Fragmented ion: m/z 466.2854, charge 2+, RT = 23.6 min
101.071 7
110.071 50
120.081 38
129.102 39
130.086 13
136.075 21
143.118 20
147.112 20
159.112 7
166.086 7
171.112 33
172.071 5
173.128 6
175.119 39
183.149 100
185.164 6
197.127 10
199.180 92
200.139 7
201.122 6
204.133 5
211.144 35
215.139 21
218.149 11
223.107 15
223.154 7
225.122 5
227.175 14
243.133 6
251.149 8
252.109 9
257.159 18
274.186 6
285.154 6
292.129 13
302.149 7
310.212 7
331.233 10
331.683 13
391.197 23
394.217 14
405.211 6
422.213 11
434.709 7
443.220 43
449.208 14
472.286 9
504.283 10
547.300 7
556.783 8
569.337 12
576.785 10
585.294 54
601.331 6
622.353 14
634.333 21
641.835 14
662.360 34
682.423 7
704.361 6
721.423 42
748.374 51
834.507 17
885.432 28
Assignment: PIVYQIAK (prob. 99%)
Modified residues: none | Elemental formula: C45H74N10O11 | Calculated monoisotopic mass: 930.5539 Da | Precursor error: +2.6 ppm | Intensity explained: 33% | Bond coverage: 6 of 7 | Precursor neutral mass: 930.556 Da | Order not fixed by the main ion series: Y4-Q5
Assigned peaks: 101.071 imm(Q), 129.102 y1-H2O, 130.086 y1-NH3, 136.075 imm(Y), 147.112 y1, 183.149 a2, 200.139 y2-H2O, 201.122 y2-NH3, 211.144 b2, 218.149 y2, 310.212 b3, 331.233 y3, 391.197 internal VYQ, 405.211 internal YQI, 504.283 internal IVYQ, 601.331 b5, 622.353 y5, 721.423 y6, 834.507 y7

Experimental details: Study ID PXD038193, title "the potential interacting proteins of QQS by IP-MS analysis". The sample was prepared from Arabidopsis thaliana. The sample: material: anthers; time: flower stage 12-15; genotype: QQS overexpression (35S:QQS-GFP); extract: anti-GFP immunoprecipitation. Protein digestion was performed with trypsin. Instrument = LTQ; fragmentation = HCD.